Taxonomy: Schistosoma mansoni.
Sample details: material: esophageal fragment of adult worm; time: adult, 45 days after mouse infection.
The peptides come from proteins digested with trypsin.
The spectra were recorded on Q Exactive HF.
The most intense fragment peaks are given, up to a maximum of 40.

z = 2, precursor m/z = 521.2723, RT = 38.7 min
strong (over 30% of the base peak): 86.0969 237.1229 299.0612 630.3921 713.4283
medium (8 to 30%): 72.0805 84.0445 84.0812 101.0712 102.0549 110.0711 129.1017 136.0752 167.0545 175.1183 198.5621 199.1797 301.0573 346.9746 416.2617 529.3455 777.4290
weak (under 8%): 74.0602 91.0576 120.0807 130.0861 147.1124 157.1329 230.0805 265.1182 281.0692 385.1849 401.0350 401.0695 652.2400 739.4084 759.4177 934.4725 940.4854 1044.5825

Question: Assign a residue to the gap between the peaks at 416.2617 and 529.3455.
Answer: They sit 113.0838 apart, and that matches leucine or isoleucine (L/I) (residue mass 113.0841).

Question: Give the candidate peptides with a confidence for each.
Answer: TYM(+15.99)TLLQR
Probability: 0.99

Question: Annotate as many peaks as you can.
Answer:
86.0969 immonium L/I
713.4283 y6-CH4SO
237.1229 a2
630.3921 y5
777.4290 y6
136.0752 immonium Y
175.1183 y1
529.3455 y4
416.2617 y3
101.0712 immonium Q
84.0445 immonium Q-NH3
74.0602 a1
265.1182 b2
940.4854 y7
759.4177 y6-H2O

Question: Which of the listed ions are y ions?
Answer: y1, y3, y4, y5, y6 and y7.